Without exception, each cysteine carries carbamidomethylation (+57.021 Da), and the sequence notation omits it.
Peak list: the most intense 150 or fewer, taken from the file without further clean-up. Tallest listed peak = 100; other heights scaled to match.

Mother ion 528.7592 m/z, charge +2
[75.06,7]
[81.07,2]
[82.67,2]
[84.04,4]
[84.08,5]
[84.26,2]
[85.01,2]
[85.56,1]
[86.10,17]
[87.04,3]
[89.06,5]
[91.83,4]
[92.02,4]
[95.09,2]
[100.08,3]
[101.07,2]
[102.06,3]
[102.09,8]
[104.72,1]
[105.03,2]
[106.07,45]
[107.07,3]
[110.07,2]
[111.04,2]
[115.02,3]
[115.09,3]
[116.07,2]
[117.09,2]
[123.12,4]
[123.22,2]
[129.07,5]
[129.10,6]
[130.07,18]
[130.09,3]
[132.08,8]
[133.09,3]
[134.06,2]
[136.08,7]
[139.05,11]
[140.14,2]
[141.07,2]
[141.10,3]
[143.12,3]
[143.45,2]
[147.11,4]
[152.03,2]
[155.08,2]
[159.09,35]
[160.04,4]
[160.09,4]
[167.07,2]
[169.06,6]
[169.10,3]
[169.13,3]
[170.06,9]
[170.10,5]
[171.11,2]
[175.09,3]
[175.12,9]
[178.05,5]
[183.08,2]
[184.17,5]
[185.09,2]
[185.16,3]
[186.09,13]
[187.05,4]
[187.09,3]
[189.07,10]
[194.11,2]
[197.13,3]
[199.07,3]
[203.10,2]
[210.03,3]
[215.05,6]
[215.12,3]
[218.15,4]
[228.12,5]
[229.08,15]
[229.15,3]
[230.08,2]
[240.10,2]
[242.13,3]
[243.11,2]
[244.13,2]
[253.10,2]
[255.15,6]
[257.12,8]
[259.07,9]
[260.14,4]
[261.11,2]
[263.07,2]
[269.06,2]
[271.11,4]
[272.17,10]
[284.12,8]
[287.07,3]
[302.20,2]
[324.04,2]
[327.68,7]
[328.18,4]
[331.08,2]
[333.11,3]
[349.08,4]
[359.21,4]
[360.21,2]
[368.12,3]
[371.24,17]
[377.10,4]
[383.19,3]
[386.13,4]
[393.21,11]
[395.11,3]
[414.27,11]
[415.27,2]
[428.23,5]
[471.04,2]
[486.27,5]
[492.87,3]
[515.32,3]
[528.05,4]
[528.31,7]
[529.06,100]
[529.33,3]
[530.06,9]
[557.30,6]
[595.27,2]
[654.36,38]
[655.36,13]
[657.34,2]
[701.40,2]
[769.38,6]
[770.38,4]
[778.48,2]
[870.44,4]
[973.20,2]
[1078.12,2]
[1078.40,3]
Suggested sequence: WTDPADVPR - 99%
PTMs: none
Chemical formula: C47H69N13O15
Monoisotopic mass: 1055.5036 Da
Mass error: +0.2 ppm
Intensity explained: 23%
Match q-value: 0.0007
Precursor neutral mass: 1055.504 Da
Stretches of unproven order: none
Fragment ions:
159.09 imm. W
160.09 imm. W iso1
175.12 y1
255.15 y2-NH3
260.14 a2
272.17 y2
284.12 internal DPA
327.68 y6^2+
371.24 y3
383.19 internal PADV
486.27 y4
557.30 y5
654.36 y6
655.36 y6 iso1
769.38 y7
770.38 y7 iso1
870.44 y8
Likely co-fragmented peptide: GQAVWTPVAK (2+), giving y1 147.11, b2 186.09, y2 218.15, b3 257.12, y4 414.27, y5 515.32, y6 701.40

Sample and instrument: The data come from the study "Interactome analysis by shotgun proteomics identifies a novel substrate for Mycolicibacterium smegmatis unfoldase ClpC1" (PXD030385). The biological material was derived from Mycolicibacterium smegmatis MC2 155. Conditions of this sample: strain: MC2155; treatment: anti-FLAG co-immunoprecipitation. The digesting enzyme was trypsin. Which instrument? Q Exactive.